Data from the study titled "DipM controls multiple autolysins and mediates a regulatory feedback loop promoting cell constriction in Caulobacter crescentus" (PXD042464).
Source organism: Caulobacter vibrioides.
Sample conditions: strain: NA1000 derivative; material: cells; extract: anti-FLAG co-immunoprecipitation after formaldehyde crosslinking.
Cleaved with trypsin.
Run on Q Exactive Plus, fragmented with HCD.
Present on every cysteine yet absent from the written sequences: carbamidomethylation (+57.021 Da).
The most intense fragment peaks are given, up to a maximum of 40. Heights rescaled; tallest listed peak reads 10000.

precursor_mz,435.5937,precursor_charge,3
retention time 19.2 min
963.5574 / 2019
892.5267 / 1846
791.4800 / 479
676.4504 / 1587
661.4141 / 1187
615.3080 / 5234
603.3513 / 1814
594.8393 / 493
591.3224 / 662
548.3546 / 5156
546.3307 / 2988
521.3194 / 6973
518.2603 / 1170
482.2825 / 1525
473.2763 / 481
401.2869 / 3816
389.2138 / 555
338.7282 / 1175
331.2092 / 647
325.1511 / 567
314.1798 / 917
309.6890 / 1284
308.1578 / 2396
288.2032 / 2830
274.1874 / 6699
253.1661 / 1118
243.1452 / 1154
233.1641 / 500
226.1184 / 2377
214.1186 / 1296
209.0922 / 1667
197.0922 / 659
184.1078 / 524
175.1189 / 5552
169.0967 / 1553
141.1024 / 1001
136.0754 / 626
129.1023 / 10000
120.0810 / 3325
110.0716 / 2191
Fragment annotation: 175.1189 y1, 288.2032 y2, 401.2869 y3, 548.3546 y4, 676.4504 y5, 338.7282 y5(2+), 791.4800 y6, 892.5267 y7, 963.5574 y8, 482.2825 y8(2+), 546.3307 y9(2+), 603.3513 y10(2+), 214.1186 b2, 473.2763 y8-18(2+), 594.8393 y10-17(2+), 197.0922 b2-17, 243.1452 internal NK, 314.1798 internal NKA, 120.0810 imm. F
Possible sequences:
#1 VNKATDKFIIR (99%)
Molecular formula: C59H101N17O16
Theoretical neutral mass: 1303.7612 Da
Matched intensity: 44%
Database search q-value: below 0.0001
Order not fixed by the main ion series: none